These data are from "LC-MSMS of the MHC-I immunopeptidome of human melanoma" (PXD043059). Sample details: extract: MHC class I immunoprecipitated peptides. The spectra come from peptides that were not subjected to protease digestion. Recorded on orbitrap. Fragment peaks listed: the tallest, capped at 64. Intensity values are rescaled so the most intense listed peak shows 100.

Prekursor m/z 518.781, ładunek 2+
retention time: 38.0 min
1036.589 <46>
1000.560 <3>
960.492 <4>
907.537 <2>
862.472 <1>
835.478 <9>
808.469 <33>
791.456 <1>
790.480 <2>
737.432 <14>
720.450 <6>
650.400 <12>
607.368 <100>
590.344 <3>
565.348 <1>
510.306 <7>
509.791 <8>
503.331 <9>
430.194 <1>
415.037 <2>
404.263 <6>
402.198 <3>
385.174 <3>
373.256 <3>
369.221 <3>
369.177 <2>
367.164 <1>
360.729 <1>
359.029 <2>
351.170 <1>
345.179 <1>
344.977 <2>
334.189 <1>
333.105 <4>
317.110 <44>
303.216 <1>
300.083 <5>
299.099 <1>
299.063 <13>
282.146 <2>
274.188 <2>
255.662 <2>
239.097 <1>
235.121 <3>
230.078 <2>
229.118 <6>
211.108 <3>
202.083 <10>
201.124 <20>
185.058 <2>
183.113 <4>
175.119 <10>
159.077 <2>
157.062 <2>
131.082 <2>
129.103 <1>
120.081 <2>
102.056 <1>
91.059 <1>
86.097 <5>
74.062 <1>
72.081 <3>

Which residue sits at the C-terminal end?
Arginine (R).

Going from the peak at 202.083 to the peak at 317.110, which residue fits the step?
Measured gap 115.027 versus residue mass 115.027: a match to aspartate (D).

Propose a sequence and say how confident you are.
SNDIPHVVR (prob. 0.99)

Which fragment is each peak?
175.119 = y1+ +R, 274.188 = y2+ +V, 373.256 = y3+ +V, 255.662 = y4++ +H, 607.368 = y5+ +P, 720.450 = y6+ +I, 360.729 = y6++, 835.478 = y7+ +D, 202.083 = b2+ +SN, 317.110 = b3+ +D, 430.194 = b4+ +I, 590.344 = y5-NH3+, 185.058 = b2-NH3+, 299.099 = b3-H2O+, 300.083 = b3-NH3+, 402.198 = a4+, 201.124 = int(DI-CO), 229.118 = int(DI), 230.078 = int(ND), 235.121 = int(PH), 334.189 = int(PHV), 72.081 = imm(V), 86.097 = imm(L/I)